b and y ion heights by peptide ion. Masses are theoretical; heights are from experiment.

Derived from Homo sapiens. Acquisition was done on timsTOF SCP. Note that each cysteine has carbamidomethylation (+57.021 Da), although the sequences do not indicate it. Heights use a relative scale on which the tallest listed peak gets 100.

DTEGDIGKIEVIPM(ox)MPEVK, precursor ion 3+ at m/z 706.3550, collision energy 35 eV
-----
pic 403.146 intensité 74 (b4+)
pic 518.173 intensité 42 (b5+)
pic 651.346 intensité 69 (y11++)
pic 743.904 intensité 64 (y13++)
pic 800.446 intensité 81 (y14++)
pic 857.960 intensité 100 (y15++)
pic 950.992 intensité 34 (y17++)
-----

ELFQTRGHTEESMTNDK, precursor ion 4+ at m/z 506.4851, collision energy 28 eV
-----
pic 262.140 intensité 42 (y2+)
pic 376.183 intensité 52 (y3+)
pic 477.198 intensité 21 (y8++)
pic 477.230 intensité 58 (y4+)
pic 485.249 intensité 53 (b8++)
pic 518.261 intensité 60 (b4+)
pic 535.773 intensité 76 (b9++)
pic 600.294 intensité 30 (b10++)
pic 608.271 intensité 54 (y5+)
pic 664.815 intensité 49 (b11++)
pic 695.303 intensité 100 (y6+)
pic 753.336 intensité 65 (y13++)
pic 817.365 intensité 47 (y14++)
pic 824.345 intensité 29 (y7+)
pic 881.397 intensité 32 (b15++)
pic 890.900 intensité 35 (y15++)
pic 953.388 intensité 60 (y8+)
pic 969.490 intensité 16 (b8+)
pic 1054.436 intensité 44 (y9+)
-----

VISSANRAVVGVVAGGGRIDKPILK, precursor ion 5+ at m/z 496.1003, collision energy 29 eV
-----
pic 260.197 intensité 79 (y2+)
pic 373.281 intensité 53 (y3+)
pic 400.225 intensité 95 (b8++)
pic 470.334 intensité 40 (y4+)
pic 572.304 intensité 30 (b6+)
pic 577.338 intensité 100 (b12++)
pic 577.356 intensité 86 (y11++)
pic 598.429 intensité 70 (y5+)
pic 612.875 intensité 57 (y12++)
pic 662.409 intensité 80 (y13++)
pic 740.454 intensité 54 (y15++)
pic 1054.600 intensité 48 (b11+)
-----

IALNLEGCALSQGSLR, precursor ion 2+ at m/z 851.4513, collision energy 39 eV
-----
pic 412.255 intensité 82 (b4+)
pic 560.315 intensité 100 (y5+)
pic 647.347 intensité 41 (y6+)
pic 654.382 intensité 70 (b6+)
pic 760.431 intensité 81 (y7+)
pic 831.468 intensité 46 (y8+)
pic 1048.520 intensité 55 (y10+)
pic 1177.563 intensité 44 (y11+)
-----